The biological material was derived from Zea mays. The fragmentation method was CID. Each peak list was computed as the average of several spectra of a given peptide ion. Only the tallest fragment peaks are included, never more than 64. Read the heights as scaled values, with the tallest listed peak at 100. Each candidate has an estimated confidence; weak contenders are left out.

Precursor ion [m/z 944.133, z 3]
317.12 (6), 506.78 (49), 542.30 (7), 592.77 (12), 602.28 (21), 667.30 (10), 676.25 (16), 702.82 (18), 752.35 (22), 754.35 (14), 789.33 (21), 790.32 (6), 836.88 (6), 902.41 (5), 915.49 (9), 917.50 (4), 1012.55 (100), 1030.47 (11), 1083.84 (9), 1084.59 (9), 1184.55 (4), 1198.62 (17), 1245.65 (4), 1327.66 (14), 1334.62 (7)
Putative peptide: NMATEEILQTAMAVEDAPPTNLITEK - 90%
Modified residues: none | Molecular formula: C120H200N30O44S2 | Intensity explained: 65%
Peak labels: 915.49 y8; 1012.55 y9; 506.78 y9 2+; 542.30 y10 2+; 1198.62 y11; 1327.66 y12; 317.12 b3; 676.25 b6; 789.33 b7; 902.41 b8; 1030.47 b9; 1184.55 b11-H2O